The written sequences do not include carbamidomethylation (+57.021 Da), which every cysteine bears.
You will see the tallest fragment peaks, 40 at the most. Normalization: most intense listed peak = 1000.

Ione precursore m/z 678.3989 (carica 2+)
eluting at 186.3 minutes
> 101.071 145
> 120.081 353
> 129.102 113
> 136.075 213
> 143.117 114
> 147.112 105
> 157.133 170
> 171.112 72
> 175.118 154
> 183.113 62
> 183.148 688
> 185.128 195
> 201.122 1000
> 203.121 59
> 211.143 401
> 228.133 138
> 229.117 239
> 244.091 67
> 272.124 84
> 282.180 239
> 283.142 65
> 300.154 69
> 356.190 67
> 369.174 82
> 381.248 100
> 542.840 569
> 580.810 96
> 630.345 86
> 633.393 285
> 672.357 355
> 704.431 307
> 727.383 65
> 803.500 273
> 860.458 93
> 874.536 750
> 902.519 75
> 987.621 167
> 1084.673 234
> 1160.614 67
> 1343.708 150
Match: GDVPIAVAPLYLK (very high)
PTMs: none
Calculated monoisotopic mass: 1354.7860 Da
Precursor error: -2.1 ppm
Matched intensity: 41%
Precursor neutral mass: 1354.783 Da
Order not fixed by the main ion series: G1-V3, P9-L12
Assigned peaks:
> 101.071 145 = ?
> 120.081 353 = ?
> 129.102 113 = y1-H2O
> 136.075 213 = immonium Y
> 143.117 114 = ?
> 147.112 105 = y1
> 157.133 170 = ?
> 171.112 72 = ?
> 175.118 154 = ?
> 183.113 62 = ?
> 183.148 688 = ?
> 185.128 195 = ?
> 201.122 1000 = ?
> 203.121 59 = ?
> 211.143 401 = ?
> 228.133 138 = ?
> 229.117 239 = ?
> 244.091 67 = ?
> 272.124 84 = b3
> 282.180 239 = internal PIA
> 283.142 65 = ?
> 300.154 69 = ?
> 356.190 67 = ?
> 369.174 82 = b4
> 381.248 100 = internal VPIA
> 542.840 569 = y10^2
> 580.810 96 = ?
> 630.345 86 = ?
> 633.393 285 = y5
> 672.357 355 = ?
> 704.431 307 = y6
> 727.383 65 = ?
> 803.500 273 = y7
> 860.458 93 = ?
> 874.536 750 = y8
> 902.519 75 = ?
> 987.621 167 = y9
> 1084.673 234 = y10
> 1160.614 67 = ?
> 1343.708 150 = ?

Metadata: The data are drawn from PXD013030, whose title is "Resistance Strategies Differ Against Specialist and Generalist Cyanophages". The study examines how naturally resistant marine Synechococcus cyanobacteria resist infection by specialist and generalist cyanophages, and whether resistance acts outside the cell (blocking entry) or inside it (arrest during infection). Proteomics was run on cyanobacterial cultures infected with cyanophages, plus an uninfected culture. Sample details: organism: Synechococcus; treatment: cyanophage infection. The enzyme used for digestion was trypsin. Spectra were acquired by HCD fragmentation; the instrument was Q Exactive.